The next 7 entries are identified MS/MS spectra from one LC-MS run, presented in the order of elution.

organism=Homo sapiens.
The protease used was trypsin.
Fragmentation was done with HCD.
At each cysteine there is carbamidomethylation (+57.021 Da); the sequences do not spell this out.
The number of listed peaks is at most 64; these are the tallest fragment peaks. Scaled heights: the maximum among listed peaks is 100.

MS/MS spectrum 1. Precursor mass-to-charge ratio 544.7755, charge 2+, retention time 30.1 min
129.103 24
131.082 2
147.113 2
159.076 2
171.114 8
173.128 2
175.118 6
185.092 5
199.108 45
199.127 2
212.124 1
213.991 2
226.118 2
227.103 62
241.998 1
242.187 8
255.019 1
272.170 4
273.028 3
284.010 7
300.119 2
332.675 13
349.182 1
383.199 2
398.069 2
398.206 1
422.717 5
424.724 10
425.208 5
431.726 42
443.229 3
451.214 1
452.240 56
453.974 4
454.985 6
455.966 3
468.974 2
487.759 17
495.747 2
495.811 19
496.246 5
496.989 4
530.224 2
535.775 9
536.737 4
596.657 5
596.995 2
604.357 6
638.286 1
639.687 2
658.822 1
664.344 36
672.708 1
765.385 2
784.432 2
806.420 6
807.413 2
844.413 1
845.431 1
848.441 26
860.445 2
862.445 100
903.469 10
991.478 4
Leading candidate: PQ(deam)PTPAFSSR
Confidence in the match: 99%
Source protein: Coiled-coil domain-containing protein 120 (CCDC120, Q96HB5)
Taxon: Homo sapiens
Residues the ladder does not order: P5-A6
Explained peaks:
129.103 24 ?
131.082 2 ?
147.113 2 ?
159.076 2 ?
171.114 8 ?
173.128 2 ?
175.118 6 y1+
185.092 5 ?
199.108 45 a2+
199.127 2 ?
212.124 1 ?
213.991 2 ?
226.118 2 ?
227.103 62 b2+
241.998 1 ?
242.187 8 ?
255.019 1 ?
272.170 4 ?
273.028 3 ?
284.010 7 ?
300.119 2 ?
332.675 13 y6++
349.182 1 y3+
383.199 2 y7++
398.069 2 ?
398.206 1 ?
422.717 5 y8-H2O++
424.724 10 ?
425.208 5 b4+
431.726 42 y8++
443.229 3 ?
451.214 1 ?
452.240 56 ?
453.974 4 ?
454.985 6 ?
455.966 3 ?
468.974 2 ?
487.759 17 ?
495.747 2 ?
495.811 19 ?
496.246 5 y4+
496.989 4 ?
530.224 2 ?
535.775 9 parent-H2O++
536.737 4 ?
596.657 5 ?
596.995 2 ?
604.357 6 ?
638.286 1 ?
639.687 2 ?
658.822 1 ?
664.344 36 y6+
672.708 1 ?
765.385 2 y7+
784.432 2 ?
806.420 6 ?
807.413 2 ?
844.413 1 ?
845.431 1 y8-NH3+
848.441 26 ?
860.445 2 ?
862.445 100 y8+
903.469 10 ?
991.478 4 y9+

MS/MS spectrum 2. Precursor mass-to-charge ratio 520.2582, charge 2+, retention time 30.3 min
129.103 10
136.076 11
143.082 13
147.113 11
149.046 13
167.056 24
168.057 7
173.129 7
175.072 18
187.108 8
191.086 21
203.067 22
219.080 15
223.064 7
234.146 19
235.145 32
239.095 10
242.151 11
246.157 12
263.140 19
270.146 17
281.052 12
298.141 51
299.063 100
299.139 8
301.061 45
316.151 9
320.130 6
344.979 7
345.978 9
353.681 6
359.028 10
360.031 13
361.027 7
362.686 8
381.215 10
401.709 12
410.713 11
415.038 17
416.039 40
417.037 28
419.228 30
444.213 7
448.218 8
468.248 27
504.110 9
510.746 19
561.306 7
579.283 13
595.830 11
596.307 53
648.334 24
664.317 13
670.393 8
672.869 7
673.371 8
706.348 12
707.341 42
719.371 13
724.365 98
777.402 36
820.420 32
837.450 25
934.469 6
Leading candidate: DSIQQSFSK
Confidence in the match: 99%
Source protein: Serologically defined colon cancer antigen 8 (SDCCAG8, Q86SQ7)
Taxon: Homo sapiens
Residues the ladder does not order: D1-S2
Explained peaks:
129.103 10 y1-H2O+
136.076 11 ?
143.082 13 ?
147.113 11 y1+
149.046 13 ?
167.056 24 ?
168.057 7 ?
173.129 7 ?
175.072 18 a2+
187.108 8 ?
191.086 21 ?
203.067 22 b2+
219.080 15 ?
223.064 7 ?
234.146 19 y2+
235.145 32 ?
239.095 10 ?
242.151 11 IQ internal
246.157 12 ?
263.140 19 ?
270.146 17 ?
281.052 12 ?
298.141 51 b3-H2O+
299.063 100 ?
299.139 8 ?
301.061 45 ?
316.151 9 b3+
320.130 6 ?
344.979 7 ?
345.978 9 ?
353.681 6 y6-H2O++
359.028 10 ?
360.031 13 ?
361.027 7 ?
362.686 8 y6++
381.215 10 y3+
401.709 12 ?
410.713 11 y7-NH3++
415.038 17 ?
416.039 40 ?
417.037 28 ?
419.228 30 y7++
444.213 7 b4+
448.218 8 ?
468.248 27 y4+
504.110 9 ?
510.746 19 ?
561.306 7 ?
579.283 13 y5-NH3+
595.830 11 ?
596.307 53 y5+
648.334 24 ?
664.317 13 ?
670.393 8 ?
672.869 7 ?
673.371 8 ?
706.348 12 y6-H2O+
707.341 42 y6-NH3+
719.371 13 ?
724.365 98 y6+
777.402 36 ?
820.420 32 y7-NH3+
837.450 25 y7+
934.469 6 ?

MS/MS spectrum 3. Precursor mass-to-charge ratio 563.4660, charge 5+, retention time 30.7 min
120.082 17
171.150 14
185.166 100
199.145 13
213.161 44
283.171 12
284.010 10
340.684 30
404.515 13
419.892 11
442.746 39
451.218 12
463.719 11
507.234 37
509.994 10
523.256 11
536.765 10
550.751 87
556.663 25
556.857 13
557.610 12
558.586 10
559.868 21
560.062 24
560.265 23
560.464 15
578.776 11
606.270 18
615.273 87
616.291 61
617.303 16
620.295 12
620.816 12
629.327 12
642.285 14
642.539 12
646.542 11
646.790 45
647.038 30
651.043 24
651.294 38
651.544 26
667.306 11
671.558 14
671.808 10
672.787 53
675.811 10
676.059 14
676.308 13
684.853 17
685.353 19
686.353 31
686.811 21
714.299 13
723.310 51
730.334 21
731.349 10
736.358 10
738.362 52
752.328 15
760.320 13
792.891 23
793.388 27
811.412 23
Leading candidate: IVNGAYKHEDLQTDESSMDDRHPR
Confidence in the match: 90%
Source protein: Ran-binding protein 10 (RANBP10, Q6VN20)
Taxon: Homo sapiens
Residues the ladder does not order: I1-V2, N3-Q12, M18-D19, R21-R24
Explained peaks:
120.082 17 ?
171.150 14 ?
185.166 100 a2+
199.145 13 ?
213.161 44 b2+
283.171 12 y4++
284.010 10 ?
340.684 30 y5++
404.515 13 ?
419.892 11 ?
442.746 39 ?
451.218 12 ?
463.719 11 y7++
507.234 37 y8++
509.994 10 ?
523.256 11 ?
536.765 10 ?
550.751 87 y9++
556.663 25 ?
556.857 13 ?
557.610 12 ?
558.586 10 ?
559.868 21 parent-H2O^5
560.062 24 parent-NH3^5
560.265 23 parent-NH3^5 isotope
560.464 15 parent-NH3^5 2nd isotope
578.776 11 ?
606.270 18 y10-H2O++
615.273 87 y10++
616.291 61 ?
617.303 16 ?
620.295 12 ?
620.816 12 ?
629.327 12 ?
642.285 14 ?
642.539 12 ?
646.542 11 ?
646.790 45 ?
647.038 30 ?
651.043 24 ?
651.294 38 ?
651.544 26 ?
667.306 11 ?
671.558 14 ?
671.808 10 ?
672.787 53 y11++
675.811 10 ?
676.059 14 ?
676.308 13 ?
684.853 17 b12++
685.353 19 b12++ isotope
686.353 31 ?
686.811 21 ?
714.299 13 y12-H2O++
723.310 51 y12++
730.334 21 ?
731.349 10 ?
736.358 10 ?
738.362 52 ?
752.328 15 ?
760.320 13 ?
792.891 23 b14++
793.388 27 b14++ isotope
811.412 23 ?

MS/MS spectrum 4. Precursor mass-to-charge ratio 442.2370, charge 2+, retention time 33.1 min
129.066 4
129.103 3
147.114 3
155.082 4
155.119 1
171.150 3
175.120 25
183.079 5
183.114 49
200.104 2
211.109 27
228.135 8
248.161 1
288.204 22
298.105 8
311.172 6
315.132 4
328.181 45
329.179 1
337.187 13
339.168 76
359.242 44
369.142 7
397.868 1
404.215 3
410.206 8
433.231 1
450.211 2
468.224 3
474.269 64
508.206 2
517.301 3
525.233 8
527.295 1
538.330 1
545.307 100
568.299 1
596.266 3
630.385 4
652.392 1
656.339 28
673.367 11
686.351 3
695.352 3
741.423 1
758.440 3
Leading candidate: (pyro)-QVQADALR
Confidence in the match: 99%
Source protein: Coiled-coil domain-containing protein 120 (CCDC120, Q96HB5)
Taxon: Homo sapiens
Residues the ladder does not order: Q1-V2
Explained peaks:
129.066 4 ?
129.103 3 ?
147.114 3 ?
155.082 4 ?
155.119 1 ?
171.150 3 ?
175.120 25 y1+
183.079 5 ?
183.114 49 a2+
200.104 2 QA internal
211.109 27 b2+
228.135 8 VQ internal
248.161 1 ?
288.204 22 y2+
298.105 8 ?
311.172 6 a3+
315.132 4 QAD internal
328.181 45 y6-H2O++
329.179 1 ?
337.187 13 y6++
339.168 76 b3+
359.242 44 y3+
369.142 7 ?
397.868 1 ?
404.215 3 ?
410.206 8 b4+
433.231 1 parent-H2O++
450.211 2 ?
468.224 3 ?
474.269 64 y4+
508.206 2 b5-NH3+
517.301 3 ?
525.233 8 b5+
527.295 1 y5-H2O+
538.330 1 ?
545.307 100 y5+
568.299 1 ?
596.266 3 b6+
630.385 4 ?
652.392 1 ?
656.339 28 y6-NH3+
673.367 11 y6+
686.351 3 ?
695.352 3 ?
741.423 1 ?
758.440 3 ?

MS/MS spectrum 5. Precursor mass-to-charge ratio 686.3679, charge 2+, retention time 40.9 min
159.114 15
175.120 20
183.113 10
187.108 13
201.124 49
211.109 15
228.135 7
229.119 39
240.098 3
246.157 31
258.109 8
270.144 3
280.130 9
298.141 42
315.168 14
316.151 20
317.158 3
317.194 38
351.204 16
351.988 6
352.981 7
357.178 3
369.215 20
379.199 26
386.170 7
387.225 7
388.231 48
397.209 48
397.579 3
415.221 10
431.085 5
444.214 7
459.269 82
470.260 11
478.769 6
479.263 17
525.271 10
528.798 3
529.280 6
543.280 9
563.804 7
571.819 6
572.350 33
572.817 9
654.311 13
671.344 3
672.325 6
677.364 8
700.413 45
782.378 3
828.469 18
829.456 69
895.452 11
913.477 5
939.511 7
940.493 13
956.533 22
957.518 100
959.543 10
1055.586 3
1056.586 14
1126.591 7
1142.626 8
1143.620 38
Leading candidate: EVSVQQ(deam)QIAAAAR
Confidence in the match: 99%
Source protein: Coiled-coil domain-containing protein 120 (CCDC120, Q96HB5)
Taxon: Homo sapiens
Residues the ladder does not order: E1-V2
Explained peaks:
159.114 15 VS-CO internal
175.120 20 y1+
183.113 10 ?
187.108 13 VS internal
201.124 49 a2+
211.109 15 b2-H2O+
228.135 7 VQ internal
229.119 39 b2+
240.098 3 ?
246.157 31 y2+
258.109 8 QQ(deam) internal
270.144 3 ?
280.130 9 ?
298.141 42 b3-H2O+
315.168 14 SVQ internal
316.151 20 b3+
317.158 3 ?
317.194 38 y3+
351.204 16 ?
351.988 6 ?
352.981 7 ?
357.178 3 VQQ(deam) internal
369.215 20 ?
379.199 26 ?
386.170 7 QQ(deam)Q internal
387.225 7 a4+
388.231 48 y4+
397.209 48 b4-H2O+
397.579 3 ?
415.221 10 b4+
431.085 5 ?
444.214 7 SVQQ(deam) internal
459.269 82 y5+
470.260 11 ?
478.769 6 ?
479.263 17 y9++
525.271 10 b5-H2O+
528.798 3 y10++
529.280 6 ?
543.280 9 b5+
563.804 7 y11-NH3++
571.819 6 ?
572.350 33 y6+
572.817 9 ?
654.311 13 b6-H2O+
671.344 3 ?
672.325 6 b6+
677.364 8 parent-H2O++
700.413 45 y7+
782.378 3 b7-H2O+
828.469 18 ?
829.456 69 y8+
895.452 11 b8-H2O+
913.477 5 b8+
939.511 7 ?
940.493 13 y9-NH3+
956.533 22 ?
957.518 100 y9+
959.543 10 ?
1055.586 3 ?
1056.586 14 y10+
1126.591 7 b11+
1142.626 8 ?
1143.620 38 y11+

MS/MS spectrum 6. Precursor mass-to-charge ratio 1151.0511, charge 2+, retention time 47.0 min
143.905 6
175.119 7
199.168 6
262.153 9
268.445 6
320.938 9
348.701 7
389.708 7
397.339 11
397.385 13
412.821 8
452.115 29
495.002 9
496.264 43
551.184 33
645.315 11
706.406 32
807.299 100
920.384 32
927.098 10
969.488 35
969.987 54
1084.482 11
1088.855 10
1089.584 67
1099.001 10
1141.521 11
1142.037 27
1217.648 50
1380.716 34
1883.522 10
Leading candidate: CYEVGQALYGAPSQAPLPHSR
Confidence in the match: 90%
Source protein: Coiled-coil domain-containing protein 120 (CCDC120, Q96HB5)
Taxon: Homo sapiens
Residues the ladder does not order: C1-L8, P12-A15, P16-L17, P18-H19
Explained peaks:
143.905 6 ?
175.119 7 y1+
199.168 6 ?
262.153 9 y2+
268.445 6 ?
320.938 9 ?
348.701 7 ?
389.708 7 ?
397.339 11 ?
397.385 13 ?
412.821 8 ?
452.115 29 ?
495.002 9 ?
496.264 43 y4+
551.184 33 ?
645.315 11 ?
706.406 32 y6+
807.299 100 ?
920.384 32 ?
927.098 10 ?
969.488 35 ?
969.987 54 ?
1084.482 11 b9+
1088.855 10 ?
1089.584 67 y10+
1099.001 10 ?
1141.521 11 b10+
1142.037 27 ?
1217.648 50 y12+
1380.716 34 y13+
1883.522 10 ?

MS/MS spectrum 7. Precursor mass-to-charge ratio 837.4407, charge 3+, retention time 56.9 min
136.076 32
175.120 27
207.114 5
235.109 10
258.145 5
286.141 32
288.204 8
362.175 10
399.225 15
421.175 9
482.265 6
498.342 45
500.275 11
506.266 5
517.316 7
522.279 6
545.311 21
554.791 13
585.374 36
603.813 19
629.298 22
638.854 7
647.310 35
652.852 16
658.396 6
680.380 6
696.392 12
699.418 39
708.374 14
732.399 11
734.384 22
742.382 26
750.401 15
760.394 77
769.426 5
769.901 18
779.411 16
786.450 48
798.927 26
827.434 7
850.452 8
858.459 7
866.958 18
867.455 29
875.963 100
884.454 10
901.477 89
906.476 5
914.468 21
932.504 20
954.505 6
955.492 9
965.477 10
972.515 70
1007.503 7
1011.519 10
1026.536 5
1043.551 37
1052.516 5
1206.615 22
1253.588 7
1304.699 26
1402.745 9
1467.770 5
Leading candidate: DGLLTM(ox)LPGPPPVYAADSNSPLLR
Confidence in the match: 99%
Source protein: Coiled-coil domain-containing protein 120 (CCDC120, Q96HB5)
Taxon: Homo sapiens
Residues the ladder does not order: D1-L3, P12-V13, P21-L22
Explained peaks:
136.076 32 imm Y
175.120 27 y1+
207.114 5 YA-CO internal
235.109 10 YA internal
258.145 5 a3+
286.141 32 b3+
288.204 8 y2+
362.175 10 LTM(ox) internal
399.225 15 b4+
421.175 9 YAAD internal
482.265 6 b5-H2O+
498.342 45 y4+
500.275 11 b5+
506.266 5 ?
517.316 7 ?
522.279 6 y10++
545.311 21 PGPPPV internal
554.791 13 ?
585.374 36 y5+
603.813 19 y11++
629.298 22 b6-H2O+
638.854 7 ?
647.310 35 b6+
652.852 16 ?
658.396 6 ?
680.380 6 ?
696.392 12 b7-CH4SO+
699.418 39 y6+
708.374 14 ?
732.399 11 a7+
734.384 22 ?
742.382 26 b7-H2O+
750.401 15 y14++
760.394 77 b7+
769.426 5 y7-NH3+
769.901 18 ?
779.411 16 ?
786.450 48 y7+
798.927 26 y15++
827.434 7 y16++
850.452 8 ?
858.459 7 ?
866.958 18 y17-H2O++
867.455 29 y17-NH3++
875.963 100 y17++
884.454 10 y8-NH3+
901.477 89 y8+
906.476 5 ?
914.468 21 b9+
932.504 20 y18++
954.505 6 y9-H2O+
955.492 9 y9-NH3+
965.477 10 ?
972.515 70 y9+
1007.503 7 ?
1011.519 10 b10+
1026.536 5 ?
1043.551 37 y10+
1052.516 5 ?
1206.615 22 y11+
1253.588 7 ?
1304.699 26 b13+
1402.745 9 y13+
1467.770 5 b14+